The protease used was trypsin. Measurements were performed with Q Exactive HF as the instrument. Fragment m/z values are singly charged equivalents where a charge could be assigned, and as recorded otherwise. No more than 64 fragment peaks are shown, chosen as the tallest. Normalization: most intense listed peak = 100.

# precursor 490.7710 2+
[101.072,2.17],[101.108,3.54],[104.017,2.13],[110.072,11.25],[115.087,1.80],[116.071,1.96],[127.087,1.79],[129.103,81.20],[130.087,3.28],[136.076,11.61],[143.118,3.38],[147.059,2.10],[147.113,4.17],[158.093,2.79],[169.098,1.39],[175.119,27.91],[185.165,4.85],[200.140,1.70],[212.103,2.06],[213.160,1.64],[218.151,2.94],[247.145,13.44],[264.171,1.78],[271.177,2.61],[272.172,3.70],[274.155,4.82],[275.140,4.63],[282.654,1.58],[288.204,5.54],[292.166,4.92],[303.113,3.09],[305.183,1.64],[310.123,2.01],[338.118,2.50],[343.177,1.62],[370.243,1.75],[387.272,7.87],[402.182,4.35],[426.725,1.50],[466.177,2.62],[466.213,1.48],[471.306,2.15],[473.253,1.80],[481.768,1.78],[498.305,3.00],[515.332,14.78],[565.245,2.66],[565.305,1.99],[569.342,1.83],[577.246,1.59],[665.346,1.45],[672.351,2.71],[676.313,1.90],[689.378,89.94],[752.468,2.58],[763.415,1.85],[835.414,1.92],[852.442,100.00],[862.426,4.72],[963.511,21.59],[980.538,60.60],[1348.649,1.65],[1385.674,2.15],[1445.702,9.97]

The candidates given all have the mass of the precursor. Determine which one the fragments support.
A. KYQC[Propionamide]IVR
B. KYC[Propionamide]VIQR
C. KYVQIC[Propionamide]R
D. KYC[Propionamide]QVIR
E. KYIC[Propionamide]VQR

D = KYC[Propionamide]QVIR.

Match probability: 90%
Fragment annotation: 175.119 = y(1) +R, 288.204 = y(2) +I, 387.272 = y(3) +V, 515.332 = y(4) +Q, 689.378 = y(5) +C[Propionamide], 852.442 = y(6) +Y, 426.725 = y(6) 2+, 292.166 = b(2) +KY, 466.213 = b(3) +C[Propionamide], 158.093 = y(1)-NH3, 271.177 = y(2)-NH3, 370.243 = y(3)-NH3, 498.305 = y(4)-NH3, 672.351 = y(5)-NH3, 835.414 = y(6)-NH3, 274.155 = b(2)-H2O, 275.140 = b(2)-NH3, 577.246 = b(4)-NH3, 676.313 = b(5)-NH3, 101.108 = a(1), 264.171 = a(2), 481.768 = parent-H2O 2+, 980.538 = parent, 185.165 = VI-CO internal, 213.160 = VI internal, 303.113 = C[Propionamide]Q internal, 310.123 = YC[Propionamide]-CO internal, 338.118 = YC[Propionamide] internal, 402.182 = C[Propionamide]QV internal, 466.177 = YC[Propionamide]Q internal, 565.245 = YC[Propionamide]QV internal, 101.072 = immonium Q, 136.076 = immonium Y